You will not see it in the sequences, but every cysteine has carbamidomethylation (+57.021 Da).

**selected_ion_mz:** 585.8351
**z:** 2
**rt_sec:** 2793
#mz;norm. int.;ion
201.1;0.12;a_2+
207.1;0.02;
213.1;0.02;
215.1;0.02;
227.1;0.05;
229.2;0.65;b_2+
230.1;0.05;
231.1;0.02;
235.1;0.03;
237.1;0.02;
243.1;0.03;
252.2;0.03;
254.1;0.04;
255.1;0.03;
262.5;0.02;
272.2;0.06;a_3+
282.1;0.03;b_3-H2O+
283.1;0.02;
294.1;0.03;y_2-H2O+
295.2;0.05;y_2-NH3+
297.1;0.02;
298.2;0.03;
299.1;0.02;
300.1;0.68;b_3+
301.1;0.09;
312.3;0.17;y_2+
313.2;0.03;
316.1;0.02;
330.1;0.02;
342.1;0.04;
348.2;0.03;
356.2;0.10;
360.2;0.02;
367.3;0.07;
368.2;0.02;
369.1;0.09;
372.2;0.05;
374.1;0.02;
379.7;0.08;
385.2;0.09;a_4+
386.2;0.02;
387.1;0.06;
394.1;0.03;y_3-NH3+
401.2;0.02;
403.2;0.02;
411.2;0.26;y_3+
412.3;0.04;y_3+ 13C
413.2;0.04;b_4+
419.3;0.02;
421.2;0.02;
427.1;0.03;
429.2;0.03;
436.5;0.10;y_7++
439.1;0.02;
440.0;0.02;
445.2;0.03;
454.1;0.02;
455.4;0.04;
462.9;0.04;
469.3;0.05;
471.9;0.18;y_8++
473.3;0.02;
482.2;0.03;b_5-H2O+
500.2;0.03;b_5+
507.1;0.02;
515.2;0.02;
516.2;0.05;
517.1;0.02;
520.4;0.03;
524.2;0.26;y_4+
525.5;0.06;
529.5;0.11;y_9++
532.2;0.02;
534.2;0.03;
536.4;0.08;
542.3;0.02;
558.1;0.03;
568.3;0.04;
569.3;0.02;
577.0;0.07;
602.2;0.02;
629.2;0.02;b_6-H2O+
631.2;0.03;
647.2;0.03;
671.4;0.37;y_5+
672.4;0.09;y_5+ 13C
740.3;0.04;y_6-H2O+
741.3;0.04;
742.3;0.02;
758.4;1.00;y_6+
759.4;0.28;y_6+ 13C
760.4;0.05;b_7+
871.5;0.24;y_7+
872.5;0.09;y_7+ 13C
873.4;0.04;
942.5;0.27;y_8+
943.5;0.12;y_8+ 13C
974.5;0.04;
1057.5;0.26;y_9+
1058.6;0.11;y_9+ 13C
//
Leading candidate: IDALSFIVHR
Est. probability: 0.99
Competing matches: none
Modifications: none | Chemical formula: C54H87N15O14 | Calculated mass: 1169.6557 Da | Mass error: -0.0 ppm | Intensity explained: 72% | Bonds covered: 8 of 9 | Protein: Elongation factor 4 (lepA, P37949) | Protein positions: 503-512

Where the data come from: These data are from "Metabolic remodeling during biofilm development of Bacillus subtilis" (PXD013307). Sampled organism(s): Bacillus subtilis subsp. subtilis NCIB 3610 = ATCC 6051 = DSM 10. The sample: strain: NCIB 3610; material: pellicle biofilm cells; time: 32 h. Cleaved with trypsin. Fragmentation: HCD. MS2 resolution: low (0.5 m/z tolerance).